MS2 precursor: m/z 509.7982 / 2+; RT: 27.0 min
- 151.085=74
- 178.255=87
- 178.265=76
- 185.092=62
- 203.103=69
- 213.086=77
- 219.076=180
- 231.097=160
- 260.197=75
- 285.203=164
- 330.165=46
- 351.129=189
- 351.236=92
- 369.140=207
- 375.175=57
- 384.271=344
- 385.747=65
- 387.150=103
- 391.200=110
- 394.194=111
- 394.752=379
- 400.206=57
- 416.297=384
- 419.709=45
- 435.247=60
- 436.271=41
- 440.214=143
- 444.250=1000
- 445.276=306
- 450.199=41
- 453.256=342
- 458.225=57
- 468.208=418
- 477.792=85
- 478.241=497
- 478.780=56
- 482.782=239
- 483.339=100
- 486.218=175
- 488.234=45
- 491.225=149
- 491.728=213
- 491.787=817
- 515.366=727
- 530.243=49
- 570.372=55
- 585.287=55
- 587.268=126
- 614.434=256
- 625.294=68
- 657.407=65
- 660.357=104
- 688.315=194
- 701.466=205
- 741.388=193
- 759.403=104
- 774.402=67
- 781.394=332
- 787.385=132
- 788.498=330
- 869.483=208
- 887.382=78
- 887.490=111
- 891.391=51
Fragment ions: y2 +KI = 260.20, y3 +R = 416.30, y4 +V = 515.37, y5 +V = 614.43, y6 +S = 701.47, y6^2+ = 351.24, y7 +S = 788.50, y7^2+ = 394.75, y8^2+ +T = 445.28, b2 +ET = 231.10, b7 = 759.40, b8 +K = 887.49, b8^2+ = 444.25, y7-18^2+ = 385.75, y8-18^2+ = 436.27, b2-18 = 213.09, b4-18 = 387.15, b5-18 = 486.22, b6-18 = 585.29, b7-18 = 741.39, b8-18 = 869.48, b8-18^2+ = 435.25, a2 = 203.10, int. RK = 285.20, int. VRK = 384.27, int. VVRK = 483.34
Assignment: ETSSVVRKI
How sure: confident
Formula: C43H79N13O15 | Calculated mass: 1017.5819 Da | Backbone bonds with an ion: 8 of 8 | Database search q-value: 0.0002 | Protein match: Nucleoporin NUP188 (NUP188, Q5SRE5) | Protein positions: 337-345 | Observed mass: 1017.582 Da | Order not shown by the fragments: none

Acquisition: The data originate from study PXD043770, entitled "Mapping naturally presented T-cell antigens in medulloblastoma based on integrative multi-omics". organism=Homo sapiens. Sample details: material: brain tumor tissue; clinical group: medulloblastoma; extract: HLA class I immunoprecipitation (W6/32). The peptides were not produced by a protease digestion step. Fragmentation by CID; spectra measured on Orbitrap Fusion Lumos.